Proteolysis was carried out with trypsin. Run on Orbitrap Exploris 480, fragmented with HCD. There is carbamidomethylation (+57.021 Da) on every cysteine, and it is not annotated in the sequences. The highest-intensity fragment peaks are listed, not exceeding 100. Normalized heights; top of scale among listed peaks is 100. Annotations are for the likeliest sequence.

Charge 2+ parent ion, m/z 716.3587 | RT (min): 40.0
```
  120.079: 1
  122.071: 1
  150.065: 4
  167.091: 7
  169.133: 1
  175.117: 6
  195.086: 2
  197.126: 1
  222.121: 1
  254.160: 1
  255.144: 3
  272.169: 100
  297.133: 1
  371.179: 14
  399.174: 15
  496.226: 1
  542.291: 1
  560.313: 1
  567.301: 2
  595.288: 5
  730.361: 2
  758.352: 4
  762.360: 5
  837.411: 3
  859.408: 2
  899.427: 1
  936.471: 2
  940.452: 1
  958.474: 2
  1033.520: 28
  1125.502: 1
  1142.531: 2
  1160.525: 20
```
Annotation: y1 = 175.117, y2 = 272.169, y7 = 837.411, y8 = 936.471, y9 = 1033.520, b4 = 399.174, b5 = 496.226, b6 = 595.288, b7 = 758.352, b8 = 859.408, b9 = 958.474, b11 = 1160.525, y2-H2O = 254.160, y2-NH3 = 255.144, b9-H2O = 940.452, a4 = 371.179, a6 = 567.301, a7 = 730.361, GH-CO internal = 167.091, PV-CO internal = 169.133, GH internal = 195.086, PV internal = 197.126, immonium F = 120.079
Putative IDs:
  GFGHPVYTVSDPR: 99%
Modifications: none
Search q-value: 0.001
Cleavage: one end was not made by the enzyme
Stretches of unproven order: G1-H4, S10-D11